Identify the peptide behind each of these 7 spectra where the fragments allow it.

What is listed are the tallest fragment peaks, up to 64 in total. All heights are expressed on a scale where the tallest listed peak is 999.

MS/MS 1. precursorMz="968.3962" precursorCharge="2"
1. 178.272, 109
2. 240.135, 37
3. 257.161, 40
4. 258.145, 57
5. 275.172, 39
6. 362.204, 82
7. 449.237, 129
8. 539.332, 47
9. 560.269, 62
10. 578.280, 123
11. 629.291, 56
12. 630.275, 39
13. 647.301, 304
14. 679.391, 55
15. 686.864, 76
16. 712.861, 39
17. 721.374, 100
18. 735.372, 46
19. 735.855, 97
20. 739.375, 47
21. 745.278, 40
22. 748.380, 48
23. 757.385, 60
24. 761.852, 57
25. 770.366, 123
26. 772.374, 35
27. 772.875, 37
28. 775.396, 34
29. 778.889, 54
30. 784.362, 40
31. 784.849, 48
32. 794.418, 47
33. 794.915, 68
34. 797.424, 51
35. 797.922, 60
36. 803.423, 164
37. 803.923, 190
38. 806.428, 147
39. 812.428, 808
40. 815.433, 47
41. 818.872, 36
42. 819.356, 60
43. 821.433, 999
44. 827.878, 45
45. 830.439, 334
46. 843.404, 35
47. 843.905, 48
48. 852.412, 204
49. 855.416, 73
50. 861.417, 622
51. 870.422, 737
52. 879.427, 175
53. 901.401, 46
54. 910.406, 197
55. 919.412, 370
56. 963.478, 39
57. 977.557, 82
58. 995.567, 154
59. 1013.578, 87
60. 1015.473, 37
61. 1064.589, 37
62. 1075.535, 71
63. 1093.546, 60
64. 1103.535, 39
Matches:
#1 LSS[Phospho]LRAS[Phospho]TSKS[Phospho]ESSQK - moderate, 75%
#2 LSS[Phospho]LRASTS[Phospho]KS[Phospho]ESSQK - very low, 5%
#3 LS[Phospho]SLRAS[Phospho]TSKS[Phospho]ESSQK - very low, 5%
#4 LSS[Phospho]LRAST[Phospho]SKS[Phospho]ESSQK - very low, 5%
The peaks do not settle the modification site.
Labelled peaks for the leading candidate:
1. 178.272, 109 [unassigned]
2. 240.135, 37 [unassigned]
3. 257.161, 40 [y2-H2O]
4. 258.145, 57 [y2-NH3]
5. 275.172, 39 [y2]
6. 362.204, 82 [y3]
7. 449.237, 129 [y4]
8. 539.332, 47 [b5-H3PO4]
9. 560.269, 62 [y5-H2O]
10. 578.280, 123 [y5]
11. 629.291, 56 [unassigned]
12. 630.275, 39 [unassigned]
13. 647.301, 304 [y6-H3PO4]
14. 679.391, 55 [unassigned]
15. 686.864, 76 [unassigned]
16. 712.861, 39 [unassigned]
17. 721.374, 100 [unassigned]
18. 735.372, 46 [unassigned]
19. 735.855, 97 [y13-H3PO4^2]
20. 739.375, 47 [unassigned]
21. 745.278, 40 [y6]
22. 748.380, 48 [unassigned]
23. 757.385, 60 [unassigned]
24. 761.852, 57 [unassigned]
25. 770.366, 123 [unassigned]
26. 772.374, 35 [unassigned]
27. 772.875, 37 [unassigned]
28. 775.396, 34 [y7-H3PO4]
29. 778.889, 54 [unassigned]
30. 784.362, 40 [unassigned]
31. 784.849, 48 [y13^2]
32. 794.418, 47 [unassigned]
33. 794.915, 68 [unassigned]
34. 797.424, 51 [unassigned]
35. 797.922, 60 [unassigned]
36. 803.423, 164 [unassigned]
37. 803.923, 190 [unassigned]
38. 806.428, 147 [unassigned]
39. 812.428, 808 [unassigned]
40. 815.433, 47 [unassigned]
41. 818.872, 36 [unassigned]
42. 819.356, 60 [y14-H3PO4^2]
43. 821.433, 999 [unassigned]
44. 827.878, 45 [unassigned]
45. 830.439, 334 [unassigned]
46. 843.404, 35 [unassigned]
47. 843.905, 48 [unassigned]
48. 852.412, 204 [unassigned]
49. 855.416, 73 [unassigned]
50. 861.417, 622 [unassigned]
51. 870.422, 737 [unassigned]
52. 879.427, 175 [unassigned]
53. 901.401, 46 [unassigned]
54. 910.406, 197 [unassigned]
55. 919.412, 370 [precursor-H3PO4^2]
56. 963.478, 39 [y9-H3PO4]
57. 977.557, 82 [unassigned]
58. 995.567, 154 [unassigned]
59. 1013.578, 87 [unassigned]
60. 1015.473, 37 [unassigned]
61. 1064.589, 37 [unassigned]
62. 1075.535, 71 [unassigned]
63. 1093.546, 60 [b10-H3PO4]
64. 1103.535, 39 [unassigned]

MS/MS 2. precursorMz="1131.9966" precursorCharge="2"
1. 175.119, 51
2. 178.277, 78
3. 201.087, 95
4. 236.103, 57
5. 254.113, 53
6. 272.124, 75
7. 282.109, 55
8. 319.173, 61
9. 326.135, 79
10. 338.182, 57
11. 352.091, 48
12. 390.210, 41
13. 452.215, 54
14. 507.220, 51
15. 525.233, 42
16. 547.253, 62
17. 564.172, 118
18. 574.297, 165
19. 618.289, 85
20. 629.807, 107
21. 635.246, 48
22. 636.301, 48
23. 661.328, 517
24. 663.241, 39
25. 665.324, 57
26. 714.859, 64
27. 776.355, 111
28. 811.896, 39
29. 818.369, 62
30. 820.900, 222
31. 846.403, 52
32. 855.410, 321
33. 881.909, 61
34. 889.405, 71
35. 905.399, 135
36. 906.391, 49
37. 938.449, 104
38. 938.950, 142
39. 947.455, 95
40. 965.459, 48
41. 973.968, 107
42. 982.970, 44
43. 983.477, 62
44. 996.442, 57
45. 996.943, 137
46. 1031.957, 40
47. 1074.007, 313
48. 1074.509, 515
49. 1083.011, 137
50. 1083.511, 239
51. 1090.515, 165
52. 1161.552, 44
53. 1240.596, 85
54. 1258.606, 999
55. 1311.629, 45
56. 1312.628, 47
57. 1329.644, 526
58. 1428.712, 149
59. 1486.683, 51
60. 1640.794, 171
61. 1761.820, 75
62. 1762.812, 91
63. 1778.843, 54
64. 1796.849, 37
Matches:
#1 AEAPSS[Phospho]PDVAPAGKEDSPSASGR - very high, 98%
Labelled peaks:
1. 175.119, 51 [y1]
2. 178.277, 78 [unassigned]
3. 201.087, 95 [b2]
4. 236.103, 57 [unassigned]
5. 254.113, 53 [b3-H2O]
6. 272.124, 75 [b3]
7. 282.109, 55 [unassigned]
8. 319.173, 61 [y3]
9. 326.135, 79 [unassigned]
10. 338.182, 57 [unassigned]
11. 352.091, 48 [int PSS[Phospho]]
12. 390.210, 41 [y4]
13. 452.215, 54 [unassigned]
14. 507.220, 51 [unassigned]
15. 525.233, 42 [b6-H3PO4]
16. 547.253, 62 [unassigned]
17. 564.172, 118 [int PSS[Phospho]PD]
18. 574.297, 165 [y6]
19. 618.289, 85 [unassigned]
20. 629.807, 107 [y13^2]
21. 635.246, 48 [unassigned]
22. 636.301, 48 [unassigned]
23. 661.328, 517 [y7]
24. 663.241, 39 [int PSS[Phospho]PDV]
25. 665.324, 57 [y14^2]
26. 714.859, 64 [y15^2]
27. 776.355, 111 [y8]
28. 811.896, 39 [y17-H2O^2]
29. 818.369, 62 [unassigned]
30. 820.900, 222 [y17^2]
31. 846.403, 52 [unassigned]
32. 855.410, 321 [y18-H3PO4^2]
33. 881.909, 61 [unassigned]
34. 889.405, 71 [unassigned]
35. 905.399, 135 [y9]
36. 906.391, 49 [y9 M+1]
37. 938.449, 104 [unassigned]
38. 938.950, 142 [unassigned]
39. 947.455, 95 [y20-H3PO4^2]
40. 965.459, 48 [unassigned]
41. 973.968, 107 [unassigned]
42. 982.970, 44 [y21-H3PO4^2]
43. 983.477, 62 [y21-H3PO4^2 M+1]
44. 996.442, 57 [y20^2]
45. 996.943, 137 [unassigned]
46. 1031.957, 40 [y21^2]
47. 1074.007, 313 [unassigned]
48. 1074.509, 515 [unassigned]
49. 1083.011, 137 [precursor-H3PO4^2]
50. 1083.511, 239 [precursor-H3PO4^2 M+1]
51. 1090.515, 165 [y11]
52. 1161.552, 44 [y12]
53. 1240.596, 85 [y13-H2O]
54. 1258.606, 999 [y13]
55. 1311.629, 45 [y14-H2O]
56. 1312.628, 47 [y14-NH3]
57. 1329.644, 526 [y14]
58. 1428.712, 149 [y15]
59. 1486.683, 51 [unassigned]
60. 1640.794, 171 [y17]
61. 1761.820, 75 [unassigned]
62. 1762.812, 91 [unassigned]
63. 1778.843, 54 [unassigned]
64. 1796.849, 37 [y19-H3PO4]

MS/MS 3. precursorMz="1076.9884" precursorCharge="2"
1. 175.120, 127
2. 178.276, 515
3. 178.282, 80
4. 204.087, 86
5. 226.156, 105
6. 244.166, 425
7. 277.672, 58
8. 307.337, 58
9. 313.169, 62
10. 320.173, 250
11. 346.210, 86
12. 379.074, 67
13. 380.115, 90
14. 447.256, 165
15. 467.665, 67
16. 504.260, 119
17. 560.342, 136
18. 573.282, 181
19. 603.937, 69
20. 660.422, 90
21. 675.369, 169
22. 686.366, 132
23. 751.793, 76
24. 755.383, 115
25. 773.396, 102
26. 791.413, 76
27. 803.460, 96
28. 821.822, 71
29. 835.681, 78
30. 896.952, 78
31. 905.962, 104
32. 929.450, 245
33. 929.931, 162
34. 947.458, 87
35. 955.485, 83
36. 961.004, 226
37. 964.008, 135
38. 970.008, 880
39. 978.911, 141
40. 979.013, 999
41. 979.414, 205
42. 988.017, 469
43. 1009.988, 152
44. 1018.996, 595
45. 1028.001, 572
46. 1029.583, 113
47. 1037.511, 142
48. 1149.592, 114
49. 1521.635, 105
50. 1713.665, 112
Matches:
#1 RYPSSISS[Phospho]S[Phospho]PQKDLTQAK - very low, 30%
#2 RYPSS[Phospho]ISSS[Phospho]PQKDLTQAK - very low, 25%
#3 RYPSS[Phospho]ISS[Phospho]SPQKDLTQAK - very low, 20%
The peaks do not settle the modification site.
Labelled peaks for the leading candidate:
1. 175.120, 127 [unassigned]
2. 178.276, 515 [unassigned]
3. 178.282, 80 [unassigned]
4. 204.087, 86 [unassigned]
5. 226.156, 105 [unassigned]
6. 244.166, 425 [unassigned]
7. 277.672, 58 [unassigned]
8. 307.337, 58 [unassigned]
9. 313.169, 62 [unassigned]
10. 320.173, 250 [b2]
11. 346.210, 86 [y3]
12. 379.074, 67 [unassigned]
13. 380.115, 90 [unassigned]
14. 447.256, 165 [y4]
15. 467.665, 67 [unassigned]
16. 504.260, 119 [b4]
17. 560.342, 136 [y5]
18. 573.282, 181 [b5-H2O]
19. 603.937, 69 [unassigned]
20. 660.422, 90 [unassigned]
21. 675.369, 169 [y6]
22. 686.366, 132 [b6-H2O]
23. 751.793, 76 [unassigned]
24. 755.383, 115 [unassigned]
25. 773.396, 102 [b7-H2O]
26. 791.413, 76 [b7]
27. 803.460, 96 [y7]
28. 821.822, 71 [unassigned]
29. 835.681, 78 [unassigned]
30. 896.952, 78 [unassigned]
31. 905.962, 104 [unassigned]
32. 929.450, 245 [unassigned]
33. 929.931, 162 [unassigned]
34. 947.458, 87 [unassigned]
35. 955.485, 83 [unassigned]
36. 961.004, 226 [unassigned]
37. 964.008, 135 [unassigned]
38. 970.008, 880 [unassigned]
39. 978.911, 141 [unassigned]
40. 979.013, 999 [unassigned]
41. 979.414, 205 [unassigned]
42. 988.017, 469 [unassigned]
43. 1009.988, 152 [unassigned]
44. 1018.996, 595 [unassigned]
45. 1028.001, 572 [precursor-H3PO4^2]
46. 1029.583, 113 [unassigned]
47. 1037.511, 142 [unassigned]
48. 1149.592, 114 [unassigned]
49. 1521.635, 105 [unassigned]
50. 1713.665, 112 [unassigned]

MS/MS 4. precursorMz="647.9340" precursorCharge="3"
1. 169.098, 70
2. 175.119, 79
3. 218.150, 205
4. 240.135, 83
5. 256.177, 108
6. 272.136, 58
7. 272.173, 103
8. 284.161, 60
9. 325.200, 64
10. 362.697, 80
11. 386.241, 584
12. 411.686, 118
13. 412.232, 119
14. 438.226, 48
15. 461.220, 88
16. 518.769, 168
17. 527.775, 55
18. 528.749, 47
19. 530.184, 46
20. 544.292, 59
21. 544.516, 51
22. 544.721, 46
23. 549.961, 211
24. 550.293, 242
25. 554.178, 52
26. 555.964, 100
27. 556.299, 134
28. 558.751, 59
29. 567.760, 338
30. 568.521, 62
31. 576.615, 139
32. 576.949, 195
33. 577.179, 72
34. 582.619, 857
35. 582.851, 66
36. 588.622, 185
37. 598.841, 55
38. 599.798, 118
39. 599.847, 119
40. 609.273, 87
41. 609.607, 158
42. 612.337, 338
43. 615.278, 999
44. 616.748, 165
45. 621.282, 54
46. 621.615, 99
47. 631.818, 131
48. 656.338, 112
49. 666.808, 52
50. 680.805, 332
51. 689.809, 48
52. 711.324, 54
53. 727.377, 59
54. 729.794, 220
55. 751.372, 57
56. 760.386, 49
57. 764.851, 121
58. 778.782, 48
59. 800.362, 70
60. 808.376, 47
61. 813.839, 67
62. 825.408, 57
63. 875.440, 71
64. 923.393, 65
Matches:
#1 RVS[Phospho]SS[Phospho]RSVSGS[Phospho]PEPAAK - very low, 20%
#2 RVS[Phospho]SSRS[Phospho]VSGS[Phospho]PEPAAK - very low, 20%
#3 RVS[Phospho]SSRS[Phospho]VS[Phospho]GSPEPAAK - very low, 15%
#4 RVS[Phospho]SS[Phospho]RSVS[Phospho]GSPEPAAK - very low, 15%
The peaks do not settle the modification site.
Labelled peaks for the leading candidate:
1. 169.098, 70 [unassigned]
2. 175.119, 79 [unassigned]
3. 218.150, 205 [y2]
4. 240.135, 83 [int PAA]
5. 256.177, 108 [b2]
6. 272.136, 58 [unassigned]
7. 272.173, 103 [unassigned]
8. 284.161, 60 [unassigned]
9. 325.200, 64 [b3-H3PO4]
10. 362.697, 80 [unassigned]
11. 386.241, 584 [y4]
12. 411.686, 118 [b7-H3PO4^2]
13. 412.232, 119 [b4-H3PO4]
14. 438.226, 48 [unassigned]
15. 461.220, 88 [b8-H3PO4^2]
16. 518.769, 168 [unassigned]
17. 527.775, 55 [unassigned]
18. 528.749, 47 [unassigned]
19. 530.184, 46 [unassigned]
20. 544.292, 59 [unassigned]
21. 544.516, 51 [unassigned]
22. 544.721, 46 [b9-H2O^2]
23. 549.961, 211 [unassigned]
24. 550.293, 242 [unassigned]
25. 554.178, 52 [unassigned]
26. 555.964, 100 [unassigned]
27. 556.299, 134 [unassigned]
28. 558.751, 59 [unassigned]
29. 567.760, 338 [unassigned]
30. 568.521, 62 [unassigned]
31. 576.615, 139 [unassigned]
32. 576.949, 195 [unassigned]
33. 577.179, 72 [unassigned]
34. 582.619, 857 [unassigned]
35. 582.851, 66 [unassigned]
36. 588.622, 185 [unassigned]
37. 598.841, 55 [unassigned]
38. 599.798, 118 [unassigned]
39. 599.847, 119 [unassigned]
40. 609.273, 87 [unassigned]
41. 609.607, 158 [unassigned]
42. 612.337, 338 [y6]
43. 615.278, 999 [precursor-H3PO4^3]
44. 616.748, 165 [b11-H3PO4^2]
45. 621.282, 54 [unassigned]
46. 621.615, 99 [unassigned]
47. 631.818, 131 [unassigned]
48. 656.338, 112 [unassigned]
49. 666.808, 52 [unassigned]
50. 680.805, 332 [unassigned]
51. 689.809, 48 [unassigned]
52. 711.324, 54 [y14-H3PO4^2]
53. 727.377, 59 [unassigned]
54. 729.794, 220 [b13-H3PO4^2]
55. 751.372, 57 [unassigned]
56. 760.386, 49 [unassigned]
57. 764.851, 121 [unassigned]
58. 778.782, 48 [b13^2]
59. 800.362, 70 [unassigned]
60. 808.376, 47 [unassigned]
61. 813.839, 67 [b15-H3PO4^2]
62. 825.408, 57 [y9-H3PO4]
63. 875.440, 71 [unassigned]
64. 923.393, 65 [y9]

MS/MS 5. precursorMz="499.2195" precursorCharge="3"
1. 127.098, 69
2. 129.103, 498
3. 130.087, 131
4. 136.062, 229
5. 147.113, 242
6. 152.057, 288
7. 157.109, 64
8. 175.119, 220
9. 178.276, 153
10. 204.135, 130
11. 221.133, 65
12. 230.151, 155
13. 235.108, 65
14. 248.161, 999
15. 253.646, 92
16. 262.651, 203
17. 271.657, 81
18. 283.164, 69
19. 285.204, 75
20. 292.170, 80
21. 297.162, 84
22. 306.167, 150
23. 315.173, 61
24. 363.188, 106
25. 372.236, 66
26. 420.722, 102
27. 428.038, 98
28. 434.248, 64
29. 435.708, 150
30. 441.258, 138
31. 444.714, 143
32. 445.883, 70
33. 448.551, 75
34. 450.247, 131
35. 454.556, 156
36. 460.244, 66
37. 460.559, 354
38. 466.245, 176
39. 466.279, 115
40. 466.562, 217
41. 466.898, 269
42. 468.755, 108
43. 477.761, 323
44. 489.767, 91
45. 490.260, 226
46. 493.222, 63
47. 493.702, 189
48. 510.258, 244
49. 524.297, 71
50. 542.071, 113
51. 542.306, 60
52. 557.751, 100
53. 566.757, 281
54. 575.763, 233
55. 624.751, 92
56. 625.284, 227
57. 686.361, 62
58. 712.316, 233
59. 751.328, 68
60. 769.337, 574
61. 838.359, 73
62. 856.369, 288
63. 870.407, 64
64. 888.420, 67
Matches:
#1 RKSS[Phospho]TSGSDFDTK - high, 85%
#2 RKS[Phospho]STSGSDFDTK - very low, 10%
The peaks do not settle the modification site.
Labelled peaks for the leading candidate:
1. 127.098, 69 [unassigned]
2. 129.103, 498 [y1-H2O]
3. 130.087, 131 [y1-NH3]
4. 136.062, 229 [unassigned]
5. 147.113, 242 [y1]
6. 152.057, 288 [unassigned]
7. 157.109, 64 [unassigned]
8. 175.119, 220 [unassigned]
9. 178.276, 153 [unassigned]
10. 204.135, 130 [unassigned]
11. 221.133, 65 [b4-H3PO4^2]
12. 230.151, 155 [y2-H2O]
13. 235.108, 65 [unassigned]
14. 248.161, 999 [y2]
15. 253.646, 92 [unassigned]
16. 262.651, 203 [unassigned]
17. 271.657, 81 [b5-H3PO4^2]
18. 283.164, 69 [unassigned]
19. 285.204, 75 [b2]
20. 292.170, 80 [unassigned]
21. 297.162, 84 [unassigned]
22. 306.167, 150 [unassigned]
23. 315.173, 61 [b6-H3PO4^2]
24. 363.188, 106 [y3]
25. 372.236, 66 [b3]
26. 420.722, 102 [unassigned]
27. 428.038, 98 [unassigned]
28. 434.248, 64 [unassigned]
29. 435.708, 150 [unassigned]
30. 441.258, 138 [b4-H3PO4]
31. 444.714, 143 [b9-H3PO4^2]
32. 445.883, 70 [unassigned]
33. 448.551, 75 [unassigned]
34. 450.247, 131 [unassigned]
35. 454.556, 156 [unassigned]
36. 460.244, 66 [unassigned]
37. 460.559, 354 [unassigned]
38. 466.245, 176 [unassigned]
39. 466.279, 115 [unassigned]
40. 466.562, 217 [precursor-H3PO4^3]
41. 466.898, 269 [precursor-H3PO4^3 M+1]
42. 468.755, 108 [unassigned]
43. 477.761, 323 [unassigned]
44. 489.767, 91 [unassigned]
45. 490.260, 226 [unassigned]
46. 493.222, 63 [unassigned]
47. 493.702, 189 [b9^2]
48. 510.258, 244 [y4]
49. 524.297, 71 [unassigned]
50. 542.071, 113 [unassigned]
51. 542.306, 60 [b5-H3PO4]
52. 557.751, 100 [unassigned]
53. 566.757, 281 [unassigned]
54. 575.763, 233 [b11-H3PO4^2]
55. 624.751, 92 [b11^2]
56. 625.284, 227 [y5]
57. 686.361, 62 [b7-H3PO4]
58. 712.316, 233 [y6]
59. 751.328, 68 [y7-H2O]
60. 769.337, 574 [y7]
61. 838.359, 73 [y8-H2O]
62. 856.369, 288 [y8]
63. 870.407, 64 [unassigned]
64. 888.420, 67 [b9-H3PO4]

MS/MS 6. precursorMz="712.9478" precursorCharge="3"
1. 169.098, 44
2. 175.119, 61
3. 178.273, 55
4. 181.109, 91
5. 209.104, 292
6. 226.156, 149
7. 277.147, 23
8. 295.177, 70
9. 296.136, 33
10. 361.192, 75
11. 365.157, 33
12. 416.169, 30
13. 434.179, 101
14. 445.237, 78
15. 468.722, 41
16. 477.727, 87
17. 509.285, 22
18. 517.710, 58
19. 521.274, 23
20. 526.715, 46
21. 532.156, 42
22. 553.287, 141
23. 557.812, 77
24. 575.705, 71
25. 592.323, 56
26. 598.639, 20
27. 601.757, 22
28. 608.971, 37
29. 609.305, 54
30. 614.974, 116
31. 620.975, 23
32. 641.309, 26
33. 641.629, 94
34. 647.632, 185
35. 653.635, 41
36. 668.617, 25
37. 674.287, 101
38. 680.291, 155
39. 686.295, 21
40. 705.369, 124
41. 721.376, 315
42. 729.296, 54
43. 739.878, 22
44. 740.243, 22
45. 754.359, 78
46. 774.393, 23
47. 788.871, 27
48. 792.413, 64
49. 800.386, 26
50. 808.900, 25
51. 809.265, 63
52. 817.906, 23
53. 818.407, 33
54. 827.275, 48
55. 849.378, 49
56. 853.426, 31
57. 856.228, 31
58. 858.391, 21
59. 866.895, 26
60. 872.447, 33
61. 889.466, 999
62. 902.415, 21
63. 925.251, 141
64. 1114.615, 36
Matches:
#1 HASS[Phospho]S[Phospho]PES[Phospho]PKPAPAPGSHR - high, 85%
#2 HAS[Phospho]SS[Phospho]PES[Phospho]PKPAPAPGSHR - very low, 15%
The peaks do not settle the modification site.
Labelled peaks for the leading candidate:
1. 169.098, 44 [int PA]
2. 175.119, 61 [y1]
3. 178.273, 55 [unassigned]
4. 181.109, 91 [a2]
5. 209.104, 292 [b2]
6. 226.156, 149 [int PK]
7. 277.147, 23 [y5^2]
8. 295.177, 70 [unassigned]
9. 296.136, 33 [b3]
10. 361.192, 75 [y7^2]
11. 365.157, 33 [b4-H3PO4]
12. 416.169, 30 [unassigned]
13. 434.179, 101 [unassigned]
14. 445.237, 78 [y9^2]
15. 468.722, 41 [unassigned]
16. 477.727, 87 [unassigned]
17. 509.285, 22 [y10^2]
18. 517.710, 58 [unassigned]
19. 521.274, 23 [unassigned]
20. 526.715, 46 [unassigned]
21. 532.156, 42 [b5-H3PO4]
22. 553.287, 141 [y5]
23. 557.812, 77 [y11^2]
24. 575.705, 71 [b10-H3PO4^2]
25. 592.323, 56 [y12-H3PO4^2]
26. 598.639, 20 [unassigned]
27. 601.757, 22 [unassigned]
28. 608.971, 37 [unassigned]
29. 609.305, 54 [unassigned]
30. 614.974, 116 [unassigned]
31. 620.975, 23 [unassigned]
32. 641.309, 26 [y12^2]
33. 641.629, 94 [unassigned]
34. 647.632, 185 [unassigned]
35. 653.635, 41 [unassigned]
36. 668.617, 25 [unassigned]
37. 674.287, 101 [unassigned]
38. 680.291, 155 [precursor-H3PO4^3]
39. 686.295, 21 [unassigned]
40. 705.369, 124 [y14-H3PO4^2]
41. 721.376, 315 [y7]
42. 729.296, 54 [unassigned]
43. 739.878, 22 [unassigned]
44. 740.243, 22 [unassigned]
45. 754.359, 78 [y14^2]
46. 774.393, 23 [unassigned]
47. 788.871, 27 [y15-H3PO4^2]
48. 792.413, 64 [y8]
49. 800.386, 26 [unassigned]
50. 808.900, 25 [unassigned]
51. 809.265, 63 [unassigned]
52. 817.906, 23 [unassigned]
53. 818.407, 33 [unassigned]
54. 827.275, 48 [unassigned]
55. 849.378, 49 [unassigned]
56. 853.426, 31 [unassigned]
57. 856.228, 31 [b7]
58. 858.391, 21 [unassigned]
59. 866.895, 26 [unassigned]
60. 872.447, 33 [y9-NH3]
61. 889.466, 999 [y9]
62. 902.415, 21 [unassigned]
63. 925.251, 141 [b8-H3PO4]
64. 1114.615, 36 [y11]

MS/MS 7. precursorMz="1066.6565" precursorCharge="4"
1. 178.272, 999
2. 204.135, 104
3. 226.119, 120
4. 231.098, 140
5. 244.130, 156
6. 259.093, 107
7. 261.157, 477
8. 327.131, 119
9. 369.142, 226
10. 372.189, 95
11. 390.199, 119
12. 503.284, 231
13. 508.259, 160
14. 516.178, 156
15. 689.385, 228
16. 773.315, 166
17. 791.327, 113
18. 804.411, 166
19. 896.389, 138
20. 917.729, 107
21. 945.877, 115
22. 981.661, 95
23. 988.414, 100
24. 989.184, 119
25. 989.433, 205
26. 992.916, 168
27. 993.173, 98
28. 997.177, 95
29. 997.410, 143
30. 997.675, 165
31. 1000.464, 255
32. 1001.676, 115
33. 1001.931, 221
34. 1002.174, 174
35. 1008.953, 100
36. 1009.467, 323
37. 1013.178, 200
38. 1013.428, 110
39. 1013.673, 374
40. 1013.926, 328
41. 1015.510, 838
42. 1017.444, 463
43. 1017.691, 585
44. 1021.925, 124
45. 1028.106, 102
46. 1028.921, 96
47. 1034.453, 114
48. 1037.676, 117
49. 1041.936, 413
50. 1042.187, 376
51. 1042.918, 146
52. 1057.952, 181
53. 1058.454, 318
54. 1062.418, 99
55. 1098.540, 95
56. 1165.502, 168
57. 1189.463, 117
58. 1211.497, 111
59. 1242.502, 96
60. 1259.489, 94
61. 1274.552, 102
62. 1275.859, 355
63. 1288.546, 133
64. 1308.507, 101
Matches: not identified

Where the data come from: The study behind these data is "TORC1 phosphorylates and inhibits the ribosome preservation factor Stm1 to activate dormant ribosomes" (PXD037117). The study's record names Saccharomyces cerevisiae and Homo sapiens. The study asks how TORC1 controls dormant ribosomes held by the preservation factor Stm1 under rapamycin or nitrogen starvation, and whether TORC1 phosphorylates Stm1 on re-feeding; the mammalian ortholog SERBP1 is also studied. Measured on Orbitrap Fusion Lumos.